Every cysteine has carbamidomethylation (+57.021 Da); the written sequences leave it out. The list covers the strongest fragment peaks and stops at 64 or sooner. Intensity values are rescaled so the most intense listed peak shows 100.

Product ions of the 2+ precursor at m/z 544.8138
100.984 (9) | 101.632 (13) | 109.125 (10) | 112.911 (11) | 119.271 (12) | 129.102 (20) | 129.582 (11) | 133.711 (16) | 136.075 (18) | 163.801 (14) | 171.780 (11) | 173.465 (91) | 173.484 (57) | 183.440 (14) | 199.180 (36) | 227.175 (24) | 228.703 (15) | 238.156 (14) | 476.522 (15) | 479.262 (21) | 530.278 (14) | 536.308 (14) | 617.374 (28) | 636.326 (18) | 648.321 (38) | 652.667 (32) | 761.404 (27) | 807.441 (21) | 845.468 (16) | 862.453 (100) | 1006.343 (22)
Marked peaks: 129.10 y1-H2O, 199.18 a2, 227.18 b2, 479.26 y9-H2O++, 536.31 precursor-NH3++, 648.32 y6, 761.40 y7, 862.45 y8
Ranked matches:
1. LLTLTVADDK (confidence 0.90)
Chemical formula: C48H85N11O17 | Precursor error: +0.5 ppm | Intensity explained: 37% | Bond coverage: 3 of 9 | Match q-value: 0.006 | Source protein: Ribosome biogenesis protein Brx1 (brx1, B6K2P2) | Position in protein: 187-196 | Organism: Schizosaccharomyces japonicus | Residues whose order the peaks leave open: T5-K10

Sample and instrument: Organism(s): Schizosaccharomyces japonicus. The study asks which proteins stably or transiently associate with the nuclear poly(A)-binding protein Pab2 in fission yeast Schizosaccharomyces japonicus, as part of work on Pab2's role in centromeric heterochromatin. Biotinylated proteins from a strain expressing Pab2-TurboID were compared with those from the untagged parental strain. The sample: material: vegetative cells; genotype: parental strain (untagged); treatment: no bait (parental control); extract: streptavidin enrichment of biotinylated proteins. Proteolysis was carried out with trypsin. Fragmentation was carried out by HCD, with Orbitrap Fusion as the instrument.